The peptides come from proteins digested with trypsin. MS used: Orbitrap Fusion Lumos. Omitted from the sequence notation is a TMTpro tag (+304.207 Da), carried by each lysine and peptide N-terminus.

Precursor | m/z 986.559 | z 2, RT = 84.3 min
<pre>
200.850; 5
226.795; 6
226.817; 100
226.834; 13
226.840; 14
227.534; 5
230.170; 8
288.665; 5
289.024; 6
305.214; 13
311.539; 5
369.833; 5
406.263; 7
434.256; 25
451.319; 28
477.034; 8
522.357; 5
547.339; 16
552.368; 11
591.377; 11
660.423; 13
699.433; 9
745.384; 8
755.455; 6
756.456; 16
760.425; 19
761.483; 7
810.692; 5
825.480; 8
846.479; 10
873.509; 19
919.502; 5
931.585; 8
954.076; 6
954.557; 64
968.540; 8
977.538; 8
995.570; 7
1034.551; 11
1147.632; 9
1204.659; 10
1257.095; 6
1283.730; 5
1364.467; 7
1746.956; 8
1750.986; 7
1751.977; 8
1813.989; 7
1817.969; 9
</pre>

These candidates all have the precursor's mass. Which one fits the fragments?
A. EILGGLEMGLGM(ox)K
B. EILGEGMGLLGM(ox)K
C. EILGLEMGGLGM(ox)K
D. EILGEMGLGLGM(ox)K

The peptide is EILGEMGLGLGM(ox)K (D).

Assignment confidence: very high
Ions assigned:
305.21,cleaved tag
406.26,a1
434.26,b1
451.32,y1
547.34,b2
591.38,y3-CH4SO
660.42,b3
699.43,b4-H2O
761.48,y5-CH4SO
825.48,y5
846.48,b5
931.59,y7-CH4SO
954.56,p-CH4SO^2
1034.55,b7
1147.63,b8
1204.66,b9